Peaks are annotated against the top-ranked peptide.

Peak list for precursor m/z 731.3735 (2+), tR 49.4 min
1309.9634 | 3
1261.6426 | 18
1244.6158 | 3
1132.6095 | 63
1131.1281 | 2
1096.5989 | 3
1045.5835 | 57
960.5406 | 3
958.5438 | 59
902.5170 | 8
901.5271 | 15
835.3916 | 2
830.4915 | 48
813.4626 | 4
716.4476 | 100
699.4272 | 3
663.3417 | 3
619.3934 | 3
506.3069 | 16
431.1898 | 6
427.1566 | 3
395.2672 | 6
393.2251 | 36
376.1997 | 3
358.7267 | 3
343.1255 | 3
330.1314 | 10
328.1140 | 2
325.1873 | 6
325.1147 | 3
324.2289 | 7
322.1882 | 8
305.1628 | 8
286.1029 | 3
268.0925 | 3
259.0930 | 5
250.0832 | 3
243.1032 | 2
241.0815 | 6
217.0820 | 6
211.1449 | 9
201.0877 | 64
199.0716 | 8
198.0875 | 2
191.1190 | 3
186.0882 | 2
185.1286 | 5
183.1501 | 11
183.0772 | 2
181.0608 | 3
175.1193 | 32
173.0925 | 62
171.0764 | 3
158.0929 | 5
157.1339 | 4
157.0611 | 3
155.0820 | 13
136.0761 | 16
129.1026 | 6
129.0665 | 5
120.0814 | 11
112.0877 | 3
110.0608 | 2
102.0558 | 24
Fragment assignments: y1 +R = 175.1193 | y2 +F = 322.1882 | y3 +A = 393.2251 | y4 +I = 506.3069 | y5 +I = 619.3934 | y6 +P = 716.4476 | y7 +N = 830.4915 | y8 +A = 901.5271 | y9 +G = 958.5438 | y10 +S = 1045.5835 | y11 +S = 1132.6095 | y12 +E = 1261.6426 | b2 +AE = 201.0877 | b3 +E = 330.1314 | y1-NH3 = 158.0929 | y2-NH3 = 305.1628 | y3-NH3 = 376.1997 | y6-NH3 = 699.4272 | y7-NH3 = 813.4626 | y12-NH3 = 1244.6158 | b2-H2O = 183.0772 | a2 = 173.0925 | internal GA = 129.0665 | internal IA-CO = 157.1339 | internal PI-CO = 183.1501 | internal IA = 185.1286 | internal AN = 186.0882 | internal ES-H2O = 199.0716 | internal PI = 211.1449 | internal ES = 217.0820 | internal EE-H2O = 241.0815 | internal EE = 259.0930 | internal PII = 324.2289 | internal NPI = 325.1873 | internal PIIA = 395.2672 | imm E = 102.0558 | imm R-NH3 = 112.0877 | imm F = 120.0814
Proposed peptides:
#1 AEESSGANPIIAFR	0.99
Mods: none
Monoisotopic mass: 1460.7260 Da
Precursor mass error: +4.4 ppm
Bond coverage: 12 of 13
Precursor neutral mass: 1460.732 Da
Order not shown by the fragments: A1-E2

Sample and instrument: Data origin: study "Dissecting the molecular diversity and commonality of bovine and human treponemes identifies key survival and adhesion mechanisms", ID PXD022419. Experimental condition: material: cell pellet. For digestion, trypsin was used. Instrument of acquisition: Q Exactive.